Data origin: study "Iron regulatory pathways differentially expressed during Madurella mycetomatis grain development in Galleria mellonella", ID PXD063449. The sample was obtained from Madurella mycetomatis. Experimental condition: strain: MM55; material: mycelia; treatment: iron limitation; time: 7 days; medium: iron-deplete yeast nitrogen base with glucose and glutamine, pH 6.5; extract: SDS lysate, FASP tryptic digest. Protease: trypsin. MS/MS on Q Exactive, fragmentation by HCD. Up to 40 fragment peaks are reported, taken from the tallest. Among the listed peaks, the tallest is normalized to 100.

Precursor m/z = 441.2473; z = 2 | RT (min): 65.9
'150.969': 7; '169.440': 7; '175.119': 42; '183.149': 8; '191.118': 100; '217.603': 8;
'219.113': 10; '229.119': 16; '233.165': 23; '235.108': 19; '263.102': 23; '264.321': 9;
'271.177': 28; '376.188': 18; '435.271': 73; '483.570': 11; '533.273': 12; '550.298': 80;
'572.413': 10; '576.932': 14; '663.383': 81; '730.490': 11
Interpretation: AFLDFLR (confidence 90%); alternatively AFIDFLR (confidence 10%)
Mods: none
Mass error: -0.7 ppm
Bond coverage: 4 of 6
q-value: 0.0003
Observed mass: 880.480 Da
Residues the ladder does not order: A1-F2, F5-L6
Matched peaks for the leading candidate: y1 (175.119); y3 (435.271); y4 (550.298); y5 (663.383); b2 (219.113); y2-17 (271.177); y4-17 (533.273); a2 (191.118); int(LD) (229.119); int(DF-28) (235.108); int(DF) (263.102); int(FLD) (376.188)